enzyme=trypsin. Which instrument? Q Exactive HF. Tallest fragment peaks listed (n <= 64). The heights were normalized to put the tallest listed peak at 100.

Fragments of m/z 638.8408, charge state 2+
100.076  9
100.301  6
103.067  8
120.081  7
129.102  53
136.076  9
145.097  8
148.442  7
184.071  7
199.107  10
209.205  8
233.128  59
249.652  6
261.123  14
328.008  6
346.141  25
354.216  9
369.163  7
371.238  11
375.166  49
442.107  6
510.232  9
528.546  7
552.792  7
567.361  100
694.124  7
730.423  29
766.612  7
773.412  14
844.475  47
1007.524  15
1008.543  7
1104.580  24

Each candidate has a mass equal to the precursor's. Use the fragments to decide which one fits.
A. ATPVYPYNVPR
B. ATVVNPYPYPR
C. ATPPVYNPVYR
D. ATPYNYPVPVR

D.

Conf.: near certain, 99%
Labelled peaks: imm(Y) at 136.076 | a2 at 145.097 | internal TP at 199.107 | internal PY-CO at 233.128 | internal PY at 261.123 | y3-NH3 at 354.216 | y3 at 371.238 | internal PYN at 375.166 | y9²⁺ at 552.792 | y5 at 567.361 | y6 at 730.423 | y7 at 844.475 | y8 at 1007.524 | y9 at 1104.580